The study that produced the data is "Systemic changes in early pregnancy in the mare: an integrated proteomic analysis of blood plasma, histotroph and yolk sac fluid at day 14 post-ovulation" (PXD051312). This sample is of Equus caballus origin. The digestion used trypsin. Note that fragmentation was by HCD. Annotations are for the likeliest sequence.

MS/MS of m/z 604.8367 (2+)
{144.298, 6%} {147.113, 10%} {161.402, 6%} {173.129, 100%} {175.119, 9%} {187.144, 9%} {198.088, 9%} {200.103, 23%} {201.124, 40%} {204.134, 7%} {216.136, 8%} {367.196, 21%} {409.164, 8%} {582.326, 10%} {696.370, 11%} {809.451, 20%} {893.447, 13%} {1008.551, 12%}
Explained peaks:
147.113  y1
204.134  y2
367.196  y3
582.326  y5
696.370  y6
809.451  y7
1008.551  y9
201.124  b2
173.129  a2
200.103  internal-AQ
216.136  internal-SK
Peptide call: SIAQLNSKYGK, almost certain
Theoretical neutral mass: 1207.6561 Da; Matched intensity: 81%; Bonds covered: 7 of 10; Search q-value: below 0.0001; Protein's organism: Equus caballus; Precursor neutral mass: 1207.659 Da; Residues the ladder does not order: S1-I2, A3-Q4, S7-K8